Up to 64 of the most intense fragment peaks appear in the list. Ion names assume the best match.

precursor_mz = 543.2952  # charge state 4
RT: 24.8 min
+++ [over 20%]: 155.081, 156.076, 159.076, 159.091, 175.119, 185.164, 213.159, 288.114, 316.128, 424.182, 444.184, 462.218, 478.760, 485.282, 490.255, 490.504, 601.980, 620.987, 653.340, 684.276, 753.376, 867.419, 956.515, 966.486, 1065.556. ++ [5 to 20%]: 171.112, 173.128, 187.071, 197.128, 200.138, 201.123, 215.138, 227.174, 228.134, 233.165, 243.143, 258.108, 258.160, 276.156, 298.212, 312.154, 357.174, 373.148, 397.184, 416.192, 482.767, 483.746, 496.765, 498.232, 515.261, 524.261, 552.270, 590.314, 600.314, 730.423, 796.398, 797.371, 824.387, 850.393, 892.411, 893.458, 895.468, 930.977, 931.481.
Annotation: 276.16 (y2 +EK); 462.22 (y4 +GE); 590.31 (y5 +K); 753.38 (y6 +Y); 867.42 (y7 +N); 966.49 (y8 +V); 483.75 (y8 2+); 1065.56 (y9 +V); 601.98 (y16 3+); 930.98 (y17 2+ +G); 620.99 (y17 3+); 653.34 (y18 3+ +P); 490.26 (y18 4+); 213.16 (b2 +VI); 496.77 (b10 2+); 850.39 (y7-NH3); 893.46 (y16-H2O 2+); 185.16 (a2); 424.18 (internal-PGPGD); 490.50 (y18 4+ isotope); 931.48 (y17 2+ isotope)
Peptide call: VIPGPGDKPMIVVNYKGEEK
Match confidence: near certain, 98%
Formula: C98H160N24O29S
Monoisotopic mass: 2169.1504 Da
Error: +0.6 ppm
Share of listed intensity explained: 42%
Backbone bonds with an ion: 11 of 19
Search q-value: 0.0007
Neutral mass: 2169.152 Da

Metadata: Taxonomy: Nicotiana benthamiana. The sample: material: leaf; treatment: AZD-8055 (TOR inhibitor); dose: 10 µM. Digestion: trypsin. Spectra were acquired by HCD fragmentation; the instrument was Q Exactive.